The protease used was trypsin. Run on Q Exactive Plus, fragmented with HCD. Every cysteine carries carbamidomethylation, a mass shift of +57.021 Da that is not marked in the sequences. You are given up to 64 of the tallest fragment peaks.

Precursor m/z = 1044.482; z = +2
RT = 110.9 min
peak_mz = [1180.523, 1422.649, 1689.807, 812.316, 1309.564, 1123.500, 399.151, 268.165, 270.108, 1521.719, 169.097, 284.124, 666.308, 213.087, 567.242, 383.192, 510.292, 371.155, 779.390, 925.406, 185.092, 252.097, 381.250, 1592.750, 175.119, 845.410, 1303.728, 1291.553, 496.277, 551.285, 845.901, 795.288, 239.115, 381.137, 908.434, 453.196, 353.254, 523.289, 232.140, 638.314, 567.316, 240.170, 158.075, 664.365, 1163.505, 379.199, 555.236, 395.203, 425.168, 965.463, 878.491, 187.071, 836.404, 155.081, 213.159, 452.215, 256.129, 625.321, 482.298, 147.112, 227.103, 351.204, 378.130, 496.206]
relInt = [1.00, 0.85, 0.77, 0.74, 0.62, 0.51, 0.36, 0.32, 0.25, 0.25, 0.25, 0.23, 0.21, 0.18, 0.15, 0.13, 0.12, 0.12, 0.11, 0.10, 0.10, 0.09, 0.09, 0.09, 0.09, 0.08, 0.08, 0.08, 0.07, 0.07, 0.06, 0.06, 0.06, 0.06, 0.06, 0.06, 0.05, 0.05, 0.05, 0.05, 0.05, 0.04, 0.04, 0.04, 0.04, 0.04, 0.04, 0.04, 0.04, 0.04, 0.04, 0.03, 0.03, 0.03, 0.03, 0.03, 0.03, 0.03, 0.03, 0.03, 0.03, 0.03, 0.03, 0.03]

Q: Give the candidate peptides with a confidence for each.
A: DPGEPAVLEGPTLPCCYGR
Chance of being right: 99%
Other contenders: nothing close

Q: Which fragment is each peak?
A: 155.081 internal-PG, 169.097 internal-PA, 175.119 y_1+, 185.092 a_2+, 187.071 internal-GE, 213.087 b_2+, 213.159 internal-VL, 227.103 internal-EP, 232.140 y_2+, 252.097 b_3-H2O+, 256.129 internal-GPT, 268.165 internal-PAV, 270.108 b_3+, 284.124 internal-PGE, 371.155 a_4+, 381.137 b_4-H2O+, 381.250 internal-PAVL, 395.203 y_3+, 399.151 b_4+, 452.215 internal-PGEPA, 496.206 b_5+, 510.292 internal-PAVLE, 551.285 internal-PGEPAV, 555.236 y_4+, 567.242 b_6+, 567.316 internal-PAVLEG, 638.314 a_7+, 666.308 b_7+, 779.390 b_8+, 795.288 y_6-NH3+, 812.316 y_6+, 836.404 y_15-H2O++, 845.410 y_15++, 908.434 b_9+, 925.406 y_7+, 965.463 b_10+, 1123.500 y_9+, 1163.505 y_10-NH3+, 1180.523 y_10+, 1291.553 y_11-H2O+, 1309.564 y_11+, 1422.649 y_12+, 1521.719 y_13+, 1592.750 y_14+, 1689.807 y_15+

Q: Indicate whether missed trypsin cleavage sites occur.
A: There are none.

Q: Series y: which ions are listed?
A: y1, y2, y3, y4, y6, y7, y9, y10, y11, y12, y13, y14 and y15.